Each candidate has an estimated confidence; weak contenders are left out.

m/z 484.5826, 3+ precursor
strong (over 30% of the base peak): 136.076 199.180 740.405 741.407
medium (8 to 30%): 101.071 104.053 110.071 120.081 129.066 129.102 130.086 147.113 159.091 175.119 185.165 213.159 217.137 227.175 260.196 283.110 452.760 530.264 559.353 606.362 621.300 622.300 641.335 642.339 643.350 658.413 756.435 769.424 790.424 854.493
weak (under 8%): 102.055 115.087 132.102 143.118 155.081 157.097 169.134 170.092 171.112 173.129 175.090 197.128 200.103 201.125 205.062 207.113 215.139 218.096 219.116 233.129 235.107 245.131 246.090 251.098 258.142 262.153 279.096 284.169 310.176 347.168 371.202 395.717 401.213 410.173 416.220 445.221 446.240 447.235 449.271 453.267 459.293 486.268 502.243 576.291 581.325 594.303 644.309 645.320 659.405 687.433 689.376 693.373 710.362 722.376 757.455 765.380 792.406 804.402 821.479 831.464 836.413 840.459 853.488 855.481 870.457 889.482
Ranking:
1. IGSTGM[+15.9949]VPVFYHK, very high, 99%
Share of listed intensity explained: 24%
Assigned peaks:
104.05  immonium M
110.07  immonium H
120.08  immonium F
129.10  y1-18
130.09  y1-17
136.08  immonium Y
143.12  a2
147.11  y1
171.11  b2
258.14  b3
284.17  y2
395.72  y6^2
416.22  b5
447.24  y3
576.29  y4-18
594.30  y4
644.31  b7-18
693.37  y5
790.42  y6
889.48  y7

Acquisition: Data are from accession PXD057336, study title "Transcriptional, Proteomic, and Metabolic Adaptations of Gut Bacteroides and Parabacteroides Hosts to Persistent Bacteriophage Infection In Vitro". Digestion was done with trypsin. For these measurements the instrument was Orbitrap Exploris 480 and fragmentation was done by HCD.